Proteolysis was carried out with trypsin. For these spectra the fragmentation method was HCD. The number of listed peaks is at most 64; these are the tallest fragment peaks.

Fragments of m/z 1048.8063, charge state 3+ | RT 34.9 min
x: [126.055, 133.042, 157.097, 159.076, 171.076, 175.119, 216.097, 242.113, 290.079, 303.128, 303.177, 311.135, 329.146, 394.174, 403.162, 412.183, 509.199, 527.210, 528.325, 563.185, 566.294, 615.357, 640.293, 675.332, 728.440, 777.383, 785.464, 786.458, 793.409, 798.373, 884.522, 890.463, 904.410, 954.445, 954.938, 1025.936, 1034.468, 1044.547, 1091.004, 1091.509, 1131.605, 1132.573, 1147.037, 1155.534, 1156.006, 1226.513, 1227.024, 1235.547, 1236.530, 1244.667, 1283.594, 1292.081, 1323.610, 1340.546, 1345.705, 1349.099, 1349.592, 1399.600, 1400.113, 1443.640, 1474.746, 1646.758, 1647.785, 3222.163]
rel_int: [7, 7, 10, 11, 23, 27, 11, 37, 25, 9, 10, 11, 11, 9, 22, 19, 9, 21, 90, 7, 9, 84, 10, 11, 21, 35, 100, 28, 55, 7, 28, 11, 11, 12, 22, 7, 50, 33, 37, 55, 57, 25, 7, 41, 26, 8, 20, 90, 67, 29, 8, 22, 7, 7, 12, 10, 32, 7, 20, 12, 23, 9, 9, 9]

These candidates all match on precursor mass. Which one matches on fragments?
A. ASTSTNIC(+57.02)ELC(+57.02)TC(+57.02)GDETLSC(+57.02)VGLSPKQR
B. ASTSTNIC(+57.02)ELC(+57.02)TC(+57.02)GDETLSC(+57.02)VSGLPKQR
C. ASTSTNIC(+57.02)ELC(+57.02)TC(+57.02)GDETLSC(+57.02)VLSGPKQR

Option A: ASTSTNIC(+57.02)ELC(+57.02)TC(+57.02)GDETLSC(+57.02)VGLSPKQR. Compare the matched b and y ions: 22 for A, 20 for B and 20 for C.

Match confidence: high
What each peak is:
133.04: imm(C(cam))
157.10: int VG
159.08: b2
175.12: y1
216.10: int TN
242.11: b3-H2O
290.08: int C(+57.02)E
303.13: int STN
303.18: y2
329.15: b4-H2O
403.16: int IC(+57.02)E
528.33: y4
566.29: y10²⁺
615.36: y5
675.33: b7
728.44: y6
785.46: y7
884.52: y8
954.45: y17²⁺
954.94: y17²⁺ iso1
1025.94: y18-NH3²⁺
1034.47: y18²⁺
1044.55: y9
1091.00: y19²⁺
1091.51: y19²⁺ iso1
1131.61: y10
1147.04: y20-NH3²⁺
1155.53: y20²⁺
1227.02: y21-NH3²⁺
1235.55: y21²⁺
1244.67: y11
1283.59: y22-NH3²⁺
1292.08: y22²⁺
1345.71: y12
1349.10: y23²⁺
1474.75: y13